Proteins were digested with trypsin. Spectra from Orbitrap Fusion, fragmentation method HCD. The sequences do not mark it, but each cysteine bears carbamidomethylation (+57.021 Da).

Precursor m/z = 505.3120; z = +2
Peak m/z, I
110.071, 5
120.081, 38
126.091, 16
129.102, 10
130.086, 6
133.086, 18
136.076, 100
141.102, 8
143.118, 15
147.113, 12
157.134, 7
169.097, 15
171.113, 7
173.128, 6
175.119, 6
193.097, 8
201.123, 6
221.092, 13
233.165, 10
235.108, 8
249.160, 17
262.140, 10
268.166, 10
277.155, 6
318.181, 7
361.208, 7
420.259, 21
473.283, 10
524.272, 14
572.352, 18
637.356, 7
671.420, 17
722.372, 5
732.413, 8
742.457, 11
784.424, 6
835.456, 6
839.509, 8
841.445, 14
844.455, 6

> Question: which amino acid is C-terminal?
R, that is, arginine.

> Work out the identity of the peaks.
143.118 = a2 | 171.113 = b2 | 175.119 = y1 | 268.166 = b3 | 420.259 = y8++ | 473.283 = y4 | 572.352 = y5 | 671.420 = y6 | 742.457 = y7 | 839.509 = y8

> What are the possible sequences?
GLPAVVAINR
Posterior probability: 99%

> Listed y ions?
y1, y4, y5, y6, y7 and y8.

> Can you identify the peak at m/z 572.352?
Assignment for m/z 572.352: y5, i.e. the last 5 residues (VAINR), charge 1+.